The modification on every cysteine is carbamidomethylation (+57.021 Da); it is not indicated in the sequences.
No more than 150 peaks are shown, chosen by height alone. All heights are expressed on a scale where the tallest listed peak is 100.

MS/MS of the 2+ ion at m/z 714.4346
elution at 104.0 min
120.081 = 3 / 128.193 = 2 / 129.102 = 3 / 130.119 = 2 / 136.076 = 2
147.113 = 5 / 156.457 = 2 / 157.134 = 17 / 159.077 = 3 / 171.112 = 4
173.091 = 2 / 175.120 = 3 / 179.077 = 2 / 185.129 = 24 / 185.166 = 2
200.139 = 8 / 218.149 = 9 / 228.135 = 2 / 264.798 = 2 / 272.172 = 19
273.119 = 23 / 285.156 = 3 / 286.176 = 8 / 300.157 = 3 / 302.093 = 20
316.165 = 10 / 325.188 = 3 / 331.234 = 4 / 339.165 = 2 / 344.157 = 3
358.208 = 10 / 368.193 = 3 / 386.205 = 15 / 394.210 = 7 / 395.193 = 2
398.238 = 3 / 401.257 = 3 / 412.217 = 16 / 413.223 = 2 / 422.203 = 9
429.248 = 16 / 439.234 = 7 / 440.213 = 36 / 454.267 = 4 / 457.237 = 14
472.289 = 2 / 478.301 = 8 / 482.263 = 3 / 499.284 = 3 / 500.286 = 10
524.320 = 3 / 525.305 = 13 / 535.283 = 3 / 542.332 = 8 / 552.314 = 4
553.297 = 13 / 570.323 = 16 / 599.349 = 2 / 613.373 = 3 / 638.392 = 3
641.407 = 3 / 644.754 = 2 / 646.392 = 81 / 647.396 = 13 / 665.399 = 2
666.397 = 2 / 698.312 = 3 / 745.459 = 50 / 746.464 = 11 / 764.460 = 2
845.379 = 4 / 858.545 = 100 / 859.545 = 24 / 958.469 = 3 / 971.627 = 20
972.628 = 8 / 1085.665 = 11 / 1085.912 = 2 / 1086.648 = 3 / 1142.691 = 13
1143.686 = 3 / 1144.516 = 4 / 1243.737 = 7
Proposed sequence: LATGNIIVPAFLAK (near certain, 99%)
Mods: none
Elemental formula: C68H114N16O17
Calculated monoisotopic mass: 1426.8548 Da
Intensity explained: 78%
Bond coverage: 11 of 13
Protein: ATP-dependent DNA helicase (BSQ49_01095, A0A3S6QM28)
Protein positions: 691-704
Protein's organism: Liquorilactobacillus hordei
Order not fixed by the main ion series: L1-A2, P9-A10
Explained peaks: 858.545 y8, 646.392 y6, 745.459 y7, 440.213 b5-NH3, 859.545 y8 iso1, 185.129 b2, 273.119 int. TGN, 971.627 y9, 157.134 a2, 570.323 b6, 429.248 int. PAFL, 386.205 int. TGNI, 457.237 b5, 553.297 b6-NH3, 647.396 y6 iso1, 1142.691 y11, 1085.665 y10, 746.464 y7 iso1, 500.286 int. PAFLA, 316.165 int. PAF, 218.149 y2, 972.628 y9 iso1, 542.332 a6, 286.176 b3, 478.301 y4, 200.139 y2-H2O, 1243.737 y12, 439.234 b5-H2O, 147.113 y1, 331.234 y3, 552.314 b6-H2O, 129.102 y1-H2O, 285.156 int. GNI, 613.373 y12-H2O++, 344.157 int. ATGN, 398.238 int. GNII, 1143.686 y11 iso1, 159.077 int. TG, 325.188 b4-H2O, 120.081 F immonium, 764.460 b8-H2O, 665.399 b7-H2O, 173.091 int. AT, 666.397 b7-H2O iso1, 228.135 int. NI

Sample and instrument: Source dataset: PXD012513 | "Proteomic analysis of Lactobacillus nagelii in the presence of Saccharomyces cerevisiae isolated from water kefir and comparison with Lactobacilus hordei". Sample conditions: organism: Liquorilactobacillus hordei; strain: TMW 1.1822; material: whole culture cells; treatment: none (single culture); time: 10 hour; medium: water kefir medium. Enzyme used for proteolysis: trypsin. MS/MS on Q Exactive HF, fragmentation by HCD.